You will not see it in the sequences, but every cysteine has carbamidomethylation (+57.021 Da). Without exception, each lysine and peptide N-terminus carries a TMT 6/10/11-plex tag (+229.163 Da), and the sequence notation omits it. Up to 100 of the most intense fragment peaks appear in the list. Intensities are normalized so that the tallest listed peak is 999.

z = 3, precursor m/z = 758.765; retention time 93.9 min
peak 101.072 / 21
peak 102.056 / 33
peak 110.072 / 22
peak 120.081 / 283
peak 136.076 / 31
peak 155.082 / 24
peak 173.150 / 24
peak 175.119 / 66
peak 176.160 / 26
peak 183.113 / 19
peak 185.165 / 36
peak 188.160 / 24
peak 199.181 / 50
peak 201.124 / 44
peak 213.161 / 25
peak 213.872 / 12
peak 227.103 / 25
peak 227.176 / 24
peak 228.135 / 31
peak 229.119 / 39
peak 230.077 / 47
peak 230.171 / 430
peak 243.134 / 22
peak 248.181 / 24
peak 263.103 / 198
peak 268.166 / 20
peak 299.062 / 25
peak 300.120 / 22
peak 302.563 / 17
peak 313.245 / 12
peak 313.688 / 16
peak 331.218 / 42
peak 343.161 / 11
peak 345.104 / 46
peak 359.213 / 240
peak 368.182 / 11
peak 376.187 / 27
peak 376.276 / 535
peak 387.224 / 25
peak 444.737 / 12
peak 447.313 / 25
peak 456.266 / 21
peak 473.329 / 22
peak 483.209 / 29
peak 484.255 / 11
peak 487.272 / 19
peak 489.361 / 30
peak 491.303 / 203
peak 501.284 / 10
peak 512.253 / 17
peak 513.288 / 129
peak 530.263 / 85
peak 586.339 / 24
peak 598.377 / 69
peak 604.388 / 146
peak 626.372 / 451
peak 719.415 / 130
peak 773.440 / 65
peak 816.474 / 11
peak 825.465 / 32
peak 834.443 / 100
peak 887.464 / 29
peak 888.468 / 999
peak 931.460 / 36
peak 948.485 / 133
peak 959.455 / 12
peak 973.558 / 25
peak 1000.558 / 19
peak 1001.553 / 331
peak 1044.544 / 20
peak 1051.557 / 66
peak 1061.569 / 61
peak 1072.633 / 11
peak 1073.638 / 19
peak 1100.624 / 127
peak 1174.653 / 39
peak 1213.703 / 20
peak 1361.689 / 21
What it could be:
1) EPGLFDLVIINDDLDK, 99%
Mods: only the fixed ones
Share of listed intensity explained: 86%
Bonds covered: 15 of 15
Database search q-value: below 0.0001
Precursor neutral mass: 2273.273 Da
Annotation: 376.276 -> y1; 491.303 -> y2; 604.388 -> y3; 719.415 -> y4; 834.443 -> y5; 948.485 -> y6; 1061.569 -> y7; 1174.653 -> y8; 359.213 -> b1; 456.266 -> b2; 513.288 -> b3; 626.372 -> b4; 773.440 -> b5; 888.468 -> b6; 1001.553 -> b7; 1100.624 -> b8; 1213.703 -> b9; 931.460 -> y6-17; 1044.544 -> y7-17; 331.218 -> a1; 598.377 -> a4; 973.558 -> a7; 155.082 -> int(PG); 185.165 -> int(LV-28); 199.181 -> int(II-28); 201.124 -> int(DL-28); 213.161 -> int(LV); 227.176 -> int(II); 228.135 -> int(IN); 229.119 -> int(DL); 230.077 -> int(ND); 263.103 -> int(FD); 268.166 -> int(PGL); 343.161 -> int(IND); 345.104 -> int(NDD); 376.187 -> int(LFD); 530.263 -> int(PGLFD); 102.056 -> E immonium; 120.081 -> F immonium; 230.171 -> whole tag

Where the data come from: Organism(s): Mus musculus. The proteins were cleaved with trypsin. For these measurements the instrument was Q Exactive HF.